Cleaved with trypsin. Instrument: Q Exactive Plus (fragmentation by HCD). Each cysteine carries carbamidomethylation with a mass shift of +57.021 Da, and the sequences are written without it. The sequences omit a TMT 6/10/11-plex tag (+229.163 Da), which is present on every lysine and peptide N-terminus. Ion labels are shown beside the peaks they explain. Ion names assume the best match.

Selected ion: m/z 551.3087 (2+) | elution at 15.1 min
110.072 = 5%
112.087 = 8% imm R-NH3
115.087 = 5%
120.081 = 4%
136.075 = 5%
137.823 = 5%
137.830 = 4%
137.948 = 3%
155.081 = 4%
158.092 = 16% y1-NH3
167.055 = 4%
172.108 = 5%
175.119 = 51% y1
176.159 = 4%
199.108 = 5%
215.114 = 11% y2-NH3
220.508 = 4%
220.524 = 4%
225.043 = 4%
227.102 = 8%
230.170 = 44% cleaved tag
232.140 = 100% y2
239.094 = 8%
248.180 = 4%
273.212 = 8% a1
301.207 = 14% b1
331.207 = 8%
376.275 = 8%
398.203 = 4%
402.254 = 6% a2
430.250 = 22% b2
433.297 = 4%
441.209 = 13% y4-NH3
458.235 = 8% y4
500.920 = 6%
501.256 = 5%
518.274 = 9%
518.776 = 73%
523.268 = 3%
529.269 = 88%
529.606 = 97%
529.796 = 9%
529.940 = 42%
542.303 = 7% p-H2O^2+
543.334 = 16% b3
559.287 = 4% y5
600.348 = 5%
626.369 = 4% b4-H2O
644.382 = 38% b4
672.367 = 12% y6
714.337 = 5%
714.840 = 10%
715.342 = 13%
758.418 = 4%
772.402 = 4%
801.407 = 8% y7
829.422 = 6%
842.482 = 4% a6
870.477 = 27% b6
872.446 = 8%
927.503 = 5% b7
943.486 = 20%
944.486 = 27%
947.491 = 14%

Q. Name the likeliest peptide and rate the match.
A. AEITPEGR [0.99]
Likely also present: DAINEGVR/2 at m/z 551.81, with 331.207 -> y3 | 758.418 -> y7 | 772.402 -> b5 | 829.422 -> b6